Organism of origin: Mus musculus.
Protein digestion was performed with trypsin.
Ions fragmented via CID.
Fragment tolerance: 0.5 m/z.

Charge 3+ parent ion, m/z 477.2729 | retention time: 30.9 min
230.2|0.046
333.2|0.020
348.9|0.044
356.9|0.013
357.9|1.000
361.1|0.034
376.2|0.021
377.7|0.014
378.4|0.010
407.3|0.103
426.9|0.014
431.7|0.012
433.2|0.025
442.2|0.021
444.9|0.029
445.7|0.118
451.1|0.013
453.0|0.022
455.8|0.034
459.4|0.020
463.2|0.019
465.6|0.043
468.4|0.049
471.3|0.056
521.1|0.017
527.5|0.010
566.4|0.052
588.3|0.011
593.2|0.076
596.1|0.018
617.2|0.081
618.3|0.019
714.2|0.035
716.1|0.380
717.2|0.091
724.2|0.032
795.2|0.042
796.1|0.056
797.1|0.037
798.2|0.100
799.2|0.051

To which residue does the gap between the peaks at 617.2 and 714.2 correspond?
The peaks are 97.0 apart, matching proline (P) with residue mass 97.1.

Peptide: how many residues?
9 residues in total.

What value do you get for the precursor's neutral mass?
1428.797 Da, found by subtracting 1.00728 from the m/z and multiplying the difference by 3.

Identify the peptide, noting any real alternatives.
(tmt)-TQEQPPGSK(tmt) (0.98)

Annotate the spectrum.
357.9: y(5) 2+, 376.2: y(1), 407.3: b(5) 2+, 455.8: b(6) 2+, 471.3: prec-H2O 3+, 617.2: y(4), 618.3: y(4) isotope, 714.2: y(5), 716.1: b(4), 717.2: b(4) isotope

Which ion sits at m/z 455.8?
The signal at m/z 455.8 corresponds to b(6) 2+, namely the first 6 residues (TQEQPP), charge 2+.

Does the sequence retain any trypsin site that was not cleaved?
No, none.

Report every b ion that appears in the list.
b4, b5 and b6.